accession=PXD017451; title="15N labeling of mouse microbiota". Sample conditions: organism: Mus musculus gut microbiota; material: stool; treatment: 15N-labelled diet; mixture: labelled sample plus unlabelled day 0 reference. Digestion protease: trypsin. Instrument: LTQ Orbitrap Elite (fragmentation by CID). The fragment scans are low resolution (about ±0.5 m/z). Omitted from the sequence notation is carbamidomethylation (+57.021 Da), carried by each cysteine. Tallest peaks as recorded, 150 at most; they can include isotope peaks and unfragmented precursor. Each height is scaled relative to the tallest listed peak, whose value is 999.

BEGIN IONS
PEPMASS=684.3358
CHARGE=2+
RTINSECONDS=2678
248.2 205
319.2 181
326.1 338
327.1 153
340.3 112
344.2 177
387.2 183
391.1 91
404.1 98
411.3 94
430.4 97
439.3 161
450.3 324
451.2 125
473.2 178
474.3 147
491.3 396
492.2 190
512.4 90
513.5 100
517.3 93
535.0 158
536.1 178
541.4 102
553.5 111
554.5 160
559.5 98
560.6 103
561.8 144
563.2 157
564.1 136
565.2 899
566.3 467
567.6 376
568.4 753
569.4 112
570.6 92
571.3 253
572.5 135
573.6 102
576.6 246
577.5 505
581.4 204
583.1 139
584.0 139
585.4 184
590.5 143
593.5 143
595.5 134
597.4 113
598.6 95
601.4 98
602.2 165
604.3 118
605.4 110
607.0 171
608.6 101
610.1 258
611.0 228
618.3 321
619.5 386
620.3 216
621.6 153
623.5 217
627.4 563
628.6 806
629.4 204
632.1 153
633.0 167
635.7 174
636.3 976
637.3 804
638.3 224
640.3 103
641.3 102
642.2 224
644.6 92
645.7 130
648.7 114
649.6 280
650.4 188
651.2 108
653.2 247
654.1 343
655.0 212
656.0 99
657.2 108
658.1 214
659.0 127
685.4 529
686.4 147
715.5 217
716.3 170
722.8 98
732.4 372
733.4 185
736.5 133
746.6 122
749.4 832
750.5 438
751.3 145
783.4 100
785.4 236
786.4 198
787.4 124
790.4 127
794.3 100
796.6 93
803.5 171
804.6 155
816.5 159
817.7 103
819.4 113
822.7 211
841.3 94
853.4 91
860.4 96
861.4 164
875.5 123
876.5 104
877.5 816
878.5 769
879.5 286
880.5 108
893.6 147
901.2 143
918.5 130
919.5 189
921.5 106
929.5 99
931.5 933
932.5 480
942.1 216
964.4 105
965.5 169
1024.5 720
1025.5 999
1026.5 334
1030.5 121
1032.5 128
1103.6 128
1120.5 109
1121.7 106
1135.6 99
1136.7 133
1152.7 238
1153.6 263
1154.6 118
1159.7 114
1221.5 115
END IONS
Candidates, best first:
1) NTQFQLADMATK, probability 99%
Modifications: none
Calculated monoisotopic mass: 1366.6551 Da
Cleavages seen: 10 of 11
Neutral mass: 1366.657 Da
Assigned peaks:
  248.2 y(2)
  319.2 y(3)
  326.1 b(3)-18
  344.2 b(3)
  450.3 y(4)
  451.2 y(4) 13C
  473.2 b(4)-18
  491.3 b(4)
  565.2 y(5)
  601.4 b(5)-18
  602.2 b(5)-17
  627.4 y(11)(2+)
  636.3 y(6)
  732.4 b(6)
  733.4 b(6) 13C
  749.4 y(7)
  750.5 y(7) 13C
  785.4 b(7)-18
  803.5 b(7)
  877.5 y(8)
  918.5 b(8)
  1024.5 y(9)
  1032.5 b(9)-17
  1120.5 b(10)
  1221.5 b(11)